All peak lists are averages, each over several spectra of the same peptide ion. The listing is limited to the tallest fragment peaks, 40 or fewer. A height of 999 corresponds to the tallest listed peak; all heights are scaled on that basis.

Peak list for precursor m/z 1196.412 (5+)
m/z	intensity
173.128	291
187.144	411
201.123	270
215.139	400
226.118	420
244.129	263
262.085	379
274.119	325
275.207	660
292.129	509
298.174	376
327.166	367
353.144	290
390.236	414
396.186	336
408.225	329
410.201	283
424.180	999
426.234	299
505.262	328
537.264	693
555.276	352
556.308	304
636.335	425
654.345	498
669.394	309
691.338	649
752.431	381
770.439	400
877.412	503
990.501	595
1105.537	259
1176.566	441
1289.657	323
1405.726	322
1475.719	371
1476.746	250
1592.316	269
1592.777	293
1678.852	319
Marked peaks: y2 +KK at 275.21, y3 +D at 390.24, y4 +D at 505.26, y5 +W at 691.34, y6 +W at 877.41, y7 +I at 990.50, y8 +D at 1105.54, y9 +A at 1176.57, y10 +L at 1289.66, y11 +W at 1475.72, b6 at 555.28, b7 +V at 654.35, y4-H2O²⁺ at 244.13, b4-H2O at 353.14, b5-H2O at 424.18, b6-H2O at 537.26, b7-H2O at 636.34, internal SL-CO at 173.13, internal TL-CO at 187.14, internal SL at 201.12, internal TL at 215.14, internal QP at 226.12, internal TC(cam) at 262.09, internal FSG-H2O at 274.12, internal FSG at 292.13, internal PTQ at 327.17, y11+i at 1476.75
Peptide call: ESGPALVKPTQTLTLTC(cam)TFSGFSLSTAGMSVGWIRQPPGKALEWLADIWWDDKK (0.60)

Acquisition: The fragments were produced by HCD.